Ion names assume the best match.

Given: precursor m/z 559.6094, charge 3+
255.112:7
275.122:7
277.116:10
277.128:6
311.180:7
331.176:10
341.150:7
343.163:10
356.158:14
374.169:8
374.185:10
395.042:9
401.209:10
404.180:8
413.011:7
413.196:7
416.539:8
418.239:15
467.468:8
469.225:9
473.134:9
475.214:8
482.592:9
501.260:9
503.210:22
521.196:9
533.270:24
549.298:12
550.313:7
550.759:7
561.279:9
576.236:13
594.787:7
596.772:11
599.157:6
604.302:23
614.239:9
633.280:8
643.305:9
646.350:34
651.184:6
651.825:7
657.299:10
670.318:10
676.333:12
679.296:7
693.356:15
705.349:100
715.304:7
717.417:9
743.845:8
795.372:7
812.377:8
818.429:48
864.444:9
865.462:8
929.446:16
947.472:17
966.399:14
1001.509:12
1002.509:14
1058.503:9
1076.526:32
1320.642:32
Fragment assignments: 418.239 y3 +DRK, 533.270 y4 +D, 604.302 y5 +A, 705.349 y6 +T, 818.429 y7 +I, 947.472 y8 +E, 1076.526 y9 +E, 1320.642 y11 +PF, 401.209 y3-NH3, 1058.503 y9-H2O, 651.825 y11-H2O++, 356.158 internal-EPF-H2O, 374.169 internal-EPF, 503.210 internal-EPFE
Best match: LNEPFEEITADDRK (almost certain, 99%)
Calculated monoisotopic mass: 1675.8053 Da
Matched intensity: 43%
Bond coverage: 8 of 13
Order taken from the database: L1-E3, P4-F5, D12-K14

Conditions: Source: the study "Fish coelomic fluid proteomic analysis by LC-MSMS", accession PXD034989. The peptides result from digestion with trypsin. The experiment used timsTOF Pro as its mass spectrometer.